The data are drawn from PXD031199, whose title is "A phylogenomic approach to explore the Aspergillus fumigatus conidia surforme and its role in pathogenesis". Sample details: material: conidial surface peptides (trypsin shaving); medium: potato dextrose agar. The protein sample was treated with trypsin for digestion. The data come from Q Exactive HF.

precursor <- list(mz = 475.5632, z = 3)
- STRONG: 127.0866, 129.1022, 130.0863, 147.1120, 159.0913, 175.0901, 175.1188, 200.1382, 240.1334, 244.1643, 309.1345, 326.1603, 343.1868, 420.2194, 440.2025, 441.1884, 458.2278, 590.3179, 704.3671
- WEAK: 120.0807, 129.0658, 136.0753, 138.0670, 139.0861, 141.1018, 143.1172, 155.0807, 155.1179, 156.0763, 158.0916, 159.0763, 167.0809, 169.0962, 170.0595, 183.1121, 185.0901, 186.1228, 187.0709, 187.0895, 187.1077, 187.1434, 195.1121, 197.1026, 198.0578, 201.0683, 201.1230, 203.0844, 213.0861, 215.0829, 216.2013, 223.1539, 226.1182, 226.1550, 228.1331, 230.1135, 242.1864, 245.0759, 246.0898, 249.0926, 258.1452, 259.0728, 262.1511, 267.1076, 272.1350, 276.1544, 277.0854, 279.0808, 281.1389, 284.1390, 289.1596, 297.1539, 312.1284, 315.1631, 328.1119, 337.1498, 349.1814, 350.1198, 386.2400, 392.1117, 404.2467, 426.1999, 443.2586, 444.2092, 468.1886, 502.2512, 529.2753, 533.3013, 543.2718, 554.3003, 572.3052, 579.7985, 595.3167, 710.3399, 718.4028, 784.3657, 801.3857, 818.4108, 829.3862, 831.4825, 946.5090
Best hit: AMM[Oxidation]EDLKGEKEK
Assignment confidence: 0.95
Other contenders: AM[Oxidation]MEDLKGEKEK, probability 0.05
Molecular formula: C58H101N15O22S2; Theoretical neutral mass: 1423.6687 Da; Intensity explained: 30%; Cleavages seen: 10 of 11; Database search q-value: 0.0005; Neutral mass: 1423.668 Da
Peak identities (top candidate): 129.1022 y1-H2O; 130.0863 y1-NH3; 147.1120 y1; 175.0901 a2; 203.0844 b2; 258.1452 y2-H2O; 276.1544 y2; 350.1198 b3; 386.2400 y3-H2O; 404.2467 y3; 529.2753 y9-H2O²⁺; 533.3013 y4; 572.3052 y5-H2O; 590.3179 y5; 718.4028 y6; 831.4825 y7; 946.5090 y8